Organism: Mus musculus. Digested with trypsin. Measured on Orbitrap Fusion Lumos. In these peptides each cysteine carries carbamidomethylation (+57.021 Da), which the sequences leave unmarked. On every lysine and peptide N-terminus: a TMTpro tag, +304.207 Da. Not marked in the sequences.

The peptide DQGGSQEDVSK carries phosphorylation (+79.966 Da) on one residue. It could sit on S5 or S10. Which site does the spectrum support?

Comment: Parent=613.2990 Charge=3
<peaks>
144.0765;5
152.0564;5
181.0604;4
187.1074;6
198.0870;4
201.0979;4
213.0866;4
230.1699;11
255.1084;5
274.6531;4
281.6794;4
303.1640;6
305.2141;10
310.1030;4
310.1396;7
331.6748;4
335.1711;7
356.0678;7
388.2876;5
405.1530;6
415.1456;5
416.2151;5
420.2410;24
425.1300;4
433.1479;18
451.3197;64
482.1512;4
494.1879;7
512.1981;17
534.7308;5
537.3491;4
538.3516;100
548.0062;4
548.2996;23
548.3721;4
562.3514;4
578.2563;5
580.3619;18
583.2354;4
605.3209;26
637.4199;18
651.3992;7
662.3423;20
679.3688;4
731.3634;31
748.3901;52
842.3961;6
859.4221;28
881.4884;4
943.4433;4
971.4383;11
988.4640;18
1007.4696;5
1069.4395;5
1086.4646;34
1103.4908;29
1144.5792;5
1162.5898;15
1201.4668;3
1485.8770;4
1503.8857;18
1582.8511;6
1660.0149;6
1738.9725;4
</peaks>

The site is S5, that is, DQGGS(ph)QEDVSK. Localization to S5 is in line with y2 at 538.3516, y3 at 637.4199 and y5 at 881.4884; localization to S10 is not.

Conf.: confident, 99%
Assigned peaks: 451.32: y1; 538.35: y2; 637.42: y3; 881.49: y5; 420.24: b1; 548.30: b2; 605.32: b3; 662.34: b4; 1201.47: b8; 731.36: b5-H3PO4; 859.42: b6-H3PO4; 988.46: b7-H3PO4; 1103.49: b8-H3PO4; 187.11: int(VS); 305.21: intact tag